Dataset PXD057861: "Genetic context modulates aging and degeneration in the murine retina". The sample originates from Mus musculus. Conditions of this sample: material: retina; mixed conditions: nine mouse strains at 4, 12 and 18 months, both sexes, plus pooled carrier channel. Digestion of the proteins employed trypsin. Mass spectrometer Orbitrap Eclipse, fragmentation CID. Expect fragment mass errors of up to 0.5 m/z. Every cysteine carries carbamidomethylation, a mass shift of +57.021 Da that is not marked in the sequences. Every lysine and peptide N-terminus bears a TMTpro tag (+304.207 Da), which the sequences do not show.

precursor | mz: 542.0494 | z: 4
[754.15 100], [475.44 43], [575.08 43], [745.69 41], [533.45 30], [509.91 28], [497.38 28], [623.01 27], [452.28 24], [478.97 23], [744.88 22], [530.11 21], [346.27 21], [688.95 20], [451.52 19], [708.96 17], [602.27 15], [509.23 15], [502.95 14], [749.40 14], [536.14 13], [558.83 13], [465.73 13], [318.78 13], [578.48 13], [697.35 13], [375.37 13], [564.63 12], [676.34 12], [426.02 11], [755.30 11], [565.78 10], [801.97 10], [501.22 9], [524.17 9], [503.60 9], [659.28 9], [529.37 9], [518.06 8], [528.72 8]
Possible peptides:
  FSPLTANLMNLLAENGR [0.99]
Calculated mass: 2164.1635 Da
Explained intensity: 42%
Cleavages seen: 8 of 16
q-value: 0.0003
Source protein: ATP synthase peripheral stalk subunit OSCP, mitochondrial (Atp5po, Q9DB20)
Marked peaks:
[754.15 100] b11++, [475.44 43] y4+, [575.08 43] b8++, [745.69 41] none, [533.45 30] none, [509.91 28] none, [497.38 28] none, [623.01 27] y11++, [452.28 24] b1+, [478.97 23] none, [744.88 22] none, [530.11 21] none, [346.27 21] y3+, [688.95 20] none, [451.52 19] none, [708.96 17] y13++, [602.27 15] none, [509.23 15] y9++, [502.95 14] none, [749.40 14] b4+, [536.14 13] none, [558.83 13] none, [465.73 13] none, [318.78 13] none, [578.48 13] none, [697.35 13] b10++, [375.37 13] none, [564.63 12] none, [676.34 12] none, [426.02 11] none, [755.30 11] none, [565.78 10] none, [801.97 10] none, [501.22 9] none, [524.17 9] none, [503.60 9] none, [659.28 9] y6+, [529.37 9] none, [518.06 8] none, [528.72 8] none